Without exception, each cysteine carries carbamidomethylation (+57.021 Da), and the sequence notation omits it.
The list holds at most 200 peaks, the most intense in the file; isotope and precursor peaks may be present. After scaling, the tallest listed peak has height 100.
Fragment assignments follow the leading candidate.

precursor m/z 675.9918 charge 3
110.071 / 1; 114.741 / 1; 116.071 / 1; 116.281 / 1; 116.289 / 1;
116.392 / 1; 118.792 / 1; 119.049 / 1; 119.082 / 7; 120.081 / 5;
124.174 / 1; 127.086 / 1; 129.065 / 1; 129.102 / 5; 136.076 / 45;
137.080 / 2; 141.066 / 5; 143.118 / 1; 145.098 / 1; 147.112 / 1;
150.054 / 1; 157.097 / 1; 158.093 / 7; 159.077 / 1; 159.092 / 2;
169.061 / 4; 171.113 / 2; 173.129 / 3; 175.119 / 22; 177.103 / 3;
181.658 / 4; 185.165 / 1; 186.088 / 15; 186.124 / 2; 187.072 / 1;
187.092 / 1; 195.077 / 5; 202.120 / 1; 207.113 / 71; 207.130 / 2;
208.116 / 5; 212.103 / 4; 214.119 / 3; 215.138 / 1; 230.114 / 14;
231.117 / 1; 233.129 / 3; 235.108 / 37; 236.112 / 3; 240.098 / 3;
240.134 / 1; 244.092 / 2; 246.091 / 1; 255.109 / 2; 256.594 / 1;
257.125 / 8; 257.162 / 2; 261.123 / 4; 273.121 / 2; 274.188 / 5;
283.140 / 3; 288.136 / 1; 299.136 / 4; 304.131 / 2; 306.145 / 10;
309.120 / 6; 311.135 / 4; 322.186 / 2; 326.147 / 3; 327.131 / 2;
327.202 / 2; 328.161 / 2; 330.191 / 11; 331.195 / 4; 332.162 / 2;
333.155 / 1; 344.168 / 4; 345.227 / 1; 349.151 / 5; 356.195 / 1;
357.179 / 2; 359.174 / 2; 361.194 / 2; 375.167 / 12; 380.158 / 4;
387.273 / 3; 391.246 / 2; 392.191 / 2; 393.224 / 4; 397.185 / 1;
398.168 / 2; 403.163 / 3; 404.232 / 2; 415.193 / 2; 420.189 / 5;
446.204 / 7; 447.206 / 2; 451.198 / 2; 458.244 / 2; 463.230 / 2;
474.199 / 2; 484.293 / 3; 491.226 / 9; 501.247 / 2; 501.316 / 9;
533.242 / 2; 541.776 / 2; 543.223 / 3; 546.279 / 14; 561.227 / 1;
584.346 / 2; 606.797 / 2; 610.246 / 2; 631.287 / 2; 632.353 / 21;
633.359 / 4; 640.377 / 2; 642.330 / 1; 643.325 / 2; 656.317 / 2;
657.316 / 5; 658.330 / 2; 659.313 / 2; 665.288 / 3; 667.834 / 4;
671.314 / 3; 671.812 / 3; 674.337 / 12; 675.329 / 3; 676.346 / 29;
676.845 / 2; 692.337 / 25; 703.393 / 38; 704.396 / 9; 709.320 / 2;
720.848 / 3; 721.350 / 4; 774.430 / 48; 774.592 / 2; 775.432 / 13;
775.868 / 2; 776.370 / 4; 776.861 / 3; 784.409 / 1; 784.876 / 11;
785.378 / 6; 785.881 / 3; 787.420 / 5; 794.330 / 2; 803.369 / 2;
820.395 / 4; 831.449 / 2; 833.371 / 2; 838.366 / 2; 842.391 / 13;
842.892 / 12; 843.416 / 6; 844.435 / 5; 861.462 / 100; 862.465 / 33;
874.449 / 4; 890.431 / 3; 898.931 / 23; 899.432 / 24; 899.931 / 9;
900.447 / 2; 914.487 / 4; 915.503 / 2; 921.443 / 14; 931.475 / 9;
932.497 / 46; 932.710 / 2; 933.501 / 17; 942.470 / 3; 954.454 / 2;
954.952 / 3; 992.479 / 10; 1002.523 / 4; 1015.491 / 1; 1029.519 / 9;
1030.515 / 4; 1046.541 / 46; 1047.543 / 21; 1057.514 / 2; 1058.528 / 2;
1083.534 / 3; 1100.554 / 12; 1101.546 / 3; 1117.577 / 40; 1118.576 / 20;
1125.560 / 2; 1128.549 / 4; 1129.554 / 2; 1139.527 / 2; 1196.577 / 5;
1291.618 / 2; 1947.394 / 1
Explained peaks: y1 175.119, y4 546.279, y5 674.337, y6 787.420, y7 874.449, y8 931.475, y12²⁺ 671.314, y13²⁺ 720.848, y14²⁺ 784.876, y15²⁺ 842.391, y16²⁺ 898.931, b2 230.114, y1-NH3 158.093, y2-NH3 344.168, y5-NH3 657.316, y14-H2O²⁺ 775.868, y14-NH3²⁺ 776.370, y17-NH3²⁺ 954.454, b2-H2O 212.103, a2 202.120, immonium W 159.092, b2+i 231.117, y12²⁺+i 671.812, y13²⁺+i 721.350, y14²⁺+i 785.378, y14²⁺+2i 785.881, y15²⁺+i 842.892, y16²⁺+i 899.432, y16²⁺+2i 899.931, y17-NH3²⁺+i 954.952
Candidates, best first:
- TQIDQVESTAGSLQGQWR, carrying a sodium ion in place of a proton (+21.982 Da) at an undetermined site	0.90

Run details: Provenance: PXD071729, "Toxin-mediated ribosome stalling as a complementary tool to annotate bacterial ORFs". The sample is from Mycobacterium tuberculosis H37Rv. Peptides were generated by digestion with trypsin. The spectra were recorded on Orbitrap Eclipse.